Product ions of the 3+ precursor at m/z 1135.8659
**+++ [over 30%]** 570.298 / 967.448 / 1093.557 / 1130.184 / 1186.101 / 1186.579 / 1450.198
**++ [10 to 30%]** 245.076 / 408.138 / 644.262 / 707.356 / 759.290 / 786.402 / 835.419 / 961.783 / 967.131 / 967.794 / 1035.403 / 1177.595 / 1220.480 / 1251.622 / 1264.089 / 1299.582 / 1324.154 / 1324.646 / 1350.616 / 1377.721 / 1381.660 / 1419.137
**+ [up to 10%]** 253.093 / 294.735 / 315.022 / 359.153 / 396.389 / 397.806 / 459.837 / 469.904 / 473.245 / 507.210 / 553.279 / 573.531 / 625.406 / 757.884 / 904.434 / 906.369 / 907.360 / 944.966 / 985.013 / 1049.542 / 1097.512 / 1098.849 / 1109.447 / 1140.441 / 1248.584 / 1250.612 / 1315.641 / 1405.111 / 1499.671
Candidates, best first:
* DEYVHDFEGQPSLSTEGHSIQTIQHPPSNR	confident
PTMs: none | Theoretical neutral mass: 3404.5658 Da | Explained intensity: 65% | Organism: Homo sapiens | Residues whose order the peaks leave open: G9-Q10, P11-L13, S14-E16, S19-I20, T22-I23, P27-R30
Marked peaks:
y4	473.25
y5	570.30
y6	707.36
y7	835.42
y9	1049.54
y10	1177.60
y12	1377.72
y13++	757.88
y14++	786.40
y17++	944.97
y20++	1093.56
y22++	1186.10
y23++	1250.61
y24++	1324.15
y25++	1381.66
y26++	1450.20
y29+++	1097.51
b2	245.08
b3	408.14
b4	507.21
b5	644.26
b6	759.29
b7	906.37
b8	1035.40
b10	1220.48
y5-NH3	553.28
y24-NH3++	1315.64
p-NH3+++	1130.18
int. HD	253.09
y24++ isotope	1324.65

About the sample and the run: Species of origin: Homo sapiens. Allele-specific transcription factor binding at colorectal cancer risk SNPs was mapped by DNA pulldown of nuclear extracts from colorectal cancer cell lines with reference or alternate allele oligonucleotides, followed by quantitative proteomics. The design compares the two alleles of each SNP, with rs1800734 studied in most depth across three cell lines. Sample details: strain: LoVo. The digesting enzyme was trypsin. Fragmentation was carried out by HCD.